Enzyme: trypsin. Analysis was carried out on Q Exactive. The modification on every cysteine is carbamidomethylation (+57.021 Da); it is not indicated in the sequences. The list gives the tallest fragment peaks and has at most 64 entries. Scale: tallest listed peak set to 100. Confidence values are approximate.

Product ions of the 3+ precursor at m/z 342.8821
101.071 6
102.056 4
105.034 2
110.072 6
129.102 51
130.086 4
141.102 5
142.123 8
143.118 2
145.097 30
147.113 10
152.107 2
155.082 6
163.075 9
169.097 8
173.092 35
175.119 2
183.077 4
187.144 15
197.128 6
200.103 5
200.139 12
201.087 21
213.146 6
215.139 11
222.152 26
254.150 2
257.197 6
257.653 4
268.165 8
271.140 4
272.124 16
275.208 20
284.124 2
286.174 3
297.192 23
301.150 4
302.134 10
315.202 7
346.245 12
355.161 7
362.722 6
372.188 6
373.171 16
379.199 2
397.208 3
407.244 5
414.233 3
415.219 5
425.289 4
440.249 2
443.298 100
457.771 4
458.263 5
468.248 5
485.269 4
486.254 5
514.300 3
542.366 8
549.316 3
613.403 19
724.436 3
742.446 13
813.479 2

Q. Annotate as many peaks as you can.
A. 147.113: y1+ | 275.208: y2+ | 346.245: y3+ | 443.298: y4+ | 222.152: y4++ | 542.366: y5+ | 613.403: y6+ | 215.139: b2+ | 286.174: b3+ | 414.233: b4+ | 485.269: b5+ | 129.102: y1-H2O+ | 130.086: y1-NH3+ | 257.197: y2-H2O+ | 425.289: y4-H2O+ | 724.436: y7-NH3+ | 362.722: y7-NH3++ | 197.128: b2-H2O+ | 268.165: b3-H2O+ | 397.208: b4-NH3+ | 468.248: b5-NH3+ | 187.144: a2+ | 141.102: int(PA-CO) | 145.097: int(TA-CO) | 155.082: int(TA-H2O) | 169.097: int(PA) | 173.092: int(TA) | 200.103: int(AQ) | 200.139: int(AK) | 271.140: int(AQA) | 297.192: int(PAK) | 301.150: int(TAQ) | 372.188: int(TAQA) | 101.071: Q immonium

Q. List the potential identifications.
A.
1. ITAQAVPAKK	0.99

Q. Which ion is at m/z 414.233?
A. The peak at m/z 414.233 is b4+: the first 4 residues (ITAQ), charge 1+.

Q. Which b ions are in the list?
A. b2, b3, b4 and b5.

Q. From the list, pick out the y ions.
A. y1, y2, y3, y4, y5 and y6.

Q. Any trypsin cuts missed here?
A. 1, located after K9.